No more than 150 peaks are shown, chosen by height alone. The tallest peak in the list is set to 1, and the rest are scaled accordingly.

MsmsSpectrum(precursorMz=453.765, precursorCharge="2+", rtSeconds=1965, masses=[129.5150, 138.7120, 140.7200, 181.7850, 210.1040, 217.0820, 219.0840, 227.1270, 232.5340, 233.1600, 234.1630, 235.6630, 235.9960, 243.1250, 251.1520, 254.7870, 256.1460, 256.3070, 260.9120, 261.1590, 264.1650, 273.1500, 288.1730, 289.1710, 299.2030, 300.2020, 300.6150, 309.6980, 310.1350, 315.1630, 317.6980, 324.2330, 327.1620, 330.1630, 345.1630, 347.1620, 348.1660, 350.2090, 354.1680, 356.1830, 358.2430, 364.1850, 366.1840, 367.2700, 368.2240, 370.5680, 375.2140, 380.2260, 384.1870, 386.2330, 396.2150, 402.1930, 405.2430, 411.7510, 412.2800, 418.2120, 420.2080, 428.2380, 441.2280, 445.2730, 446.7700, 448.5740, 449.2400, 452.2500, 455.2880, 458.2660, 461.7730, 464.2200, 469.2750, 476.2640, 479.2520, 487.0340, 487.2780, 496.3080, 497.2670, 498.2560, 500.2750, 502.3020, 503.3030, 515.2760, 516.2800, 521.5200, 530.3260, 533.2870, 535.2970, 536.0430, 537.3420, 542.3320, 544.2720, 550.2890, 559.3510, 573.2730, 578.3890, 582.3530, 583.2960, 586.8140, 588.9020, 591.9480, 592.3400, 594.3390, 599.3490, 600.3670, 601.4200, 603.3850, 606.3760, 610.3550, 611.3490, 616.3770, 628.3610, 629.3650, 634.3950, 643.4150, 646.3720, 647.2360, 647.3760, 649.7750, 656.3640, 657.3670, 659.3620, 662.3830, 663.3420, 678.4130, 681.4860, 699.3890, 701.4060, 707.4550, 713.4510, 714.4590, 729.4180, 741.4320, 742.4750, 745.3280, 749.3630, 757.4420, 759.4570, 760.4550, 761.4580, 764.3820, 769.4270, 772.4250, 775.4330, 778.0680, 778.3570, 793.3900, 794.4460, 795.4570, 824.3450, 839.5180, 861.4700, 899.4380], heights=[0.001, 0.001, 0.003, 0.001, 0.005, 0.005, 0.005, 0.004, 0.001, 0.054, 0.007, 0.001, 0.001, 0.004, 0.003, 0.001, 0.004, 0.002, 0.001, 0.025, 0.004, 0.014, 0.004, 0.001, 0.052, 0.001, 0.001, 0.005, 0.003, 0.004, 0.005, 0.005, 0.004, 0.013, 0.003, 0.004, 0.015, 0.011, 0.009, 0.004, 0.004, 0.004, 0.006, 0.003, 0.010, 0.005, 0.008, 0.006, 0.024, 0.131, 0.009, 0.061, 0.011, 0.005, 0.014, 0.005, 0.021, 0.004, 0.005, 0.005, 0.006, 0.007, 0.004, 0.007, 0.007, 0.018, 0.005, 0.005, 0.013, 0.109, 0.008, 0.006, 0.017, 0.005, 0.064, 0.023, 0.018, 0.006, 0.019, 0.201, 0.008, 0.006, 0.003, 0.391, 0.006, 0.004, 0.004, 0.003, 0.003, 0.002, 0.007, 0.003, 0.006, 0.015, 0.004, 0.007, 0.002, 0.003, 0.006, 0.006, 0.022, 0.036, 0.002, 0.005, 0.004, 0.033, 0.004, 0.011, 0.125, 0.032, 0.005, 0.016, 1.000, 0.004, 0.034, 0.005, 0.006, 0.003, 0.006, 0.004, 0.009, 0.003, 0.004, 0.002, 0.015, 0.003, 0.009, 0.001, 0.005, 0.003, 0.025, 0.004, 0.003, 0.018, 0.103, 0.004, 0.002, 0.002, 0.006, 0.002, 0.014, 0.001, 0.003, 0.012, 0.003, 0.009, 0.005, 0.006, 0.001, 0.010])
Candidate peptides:
1) FILGKSEL (prob. 0.99)
Modified residues: none
Source protein: Protein mono-ADP-ribosyltransferase PARP9 (PARP9, Q8IXQ6)
Location: 294-301
Order not fixed by the main ion series: none
Peak annotations:
mz,ion
348.1660,y3
476.2640,y4
533.2870,y5
759.4570,y7
380.2260,y7(2+)
261.1590,b2
559.3510,b5
646.3720,b6
775.4330,b7
243.1250,y2-18
330.1630,y3-18
458.2660,y4-18
515.2760,y5-18
315.1630,y6-17(2+)
741.4320,y7-18
542.3320,b5-17
628.3610,b6-18
757.4420,b7-18
233.1600,a2
217.0820,internal-SE
273.1500,internal-GKS
299.2030,internal-LGK
386.2330,internal-LGKS
402.1930,internal-GKSE
234.1630,a2 iso1
300.2020,internal-LGK iso1
516.2800,y5-18 iso1
629.3650,b6-18 iso1
647.3760,b6 iso1
760.4550,y7 iso1
761.4580,y7 iso2

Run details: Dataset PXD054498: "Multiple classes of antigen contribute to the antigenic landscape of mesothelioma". Sample species: Homo sapiens. Sample conditions: material: pleural effusion cells; clinical group: epithelioid malignant pleural mesothelioma; extract: HLA class I peptides (W6/32 immunoprecipitation). These are peptides measured without any protease digest. Data were collected on Bruker Daltonics timsTOF series.